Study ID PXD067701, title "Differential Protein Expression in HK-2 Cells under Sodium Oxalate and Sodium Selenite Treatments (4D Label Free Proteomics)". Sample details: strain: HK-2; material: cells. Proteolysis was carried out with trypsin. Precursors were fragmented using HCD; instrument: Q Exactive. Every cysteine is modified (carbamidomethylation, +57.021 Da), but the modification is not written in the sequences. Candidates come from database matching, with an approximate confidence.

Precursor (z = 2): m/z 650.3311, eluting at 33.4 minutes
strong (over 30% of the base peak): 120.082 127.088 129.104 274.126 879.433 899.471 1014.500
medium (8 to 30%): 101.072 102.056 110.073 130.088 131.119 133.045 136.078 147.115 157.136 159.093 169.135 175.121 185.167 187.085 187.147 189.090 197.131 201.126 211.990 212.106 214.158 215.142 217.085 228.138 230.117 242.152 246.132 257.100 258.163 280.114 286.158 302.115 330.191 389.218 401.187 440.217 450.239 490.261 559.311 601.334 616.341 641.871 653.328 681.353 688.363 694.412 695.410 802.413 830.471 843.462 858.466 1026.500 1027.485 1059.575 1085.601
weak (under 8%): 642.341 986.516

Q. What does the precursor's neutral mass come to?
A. Applying (m/z − 1.00728) × 2 yields 1298.648 Da.

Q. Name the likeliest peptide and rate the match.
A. VWDPNSPLTDR
Confidence in the match: confident, 99%

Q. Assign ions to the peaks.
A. immonium W (159.093), y1 (175.121), a2 (258.163), b2 (286.158), b3 (401.187), y8^2 (450.239), y5 (601.334), y6 (688.363), y7 (802.413), y8 (899.471), y9 (1014.500)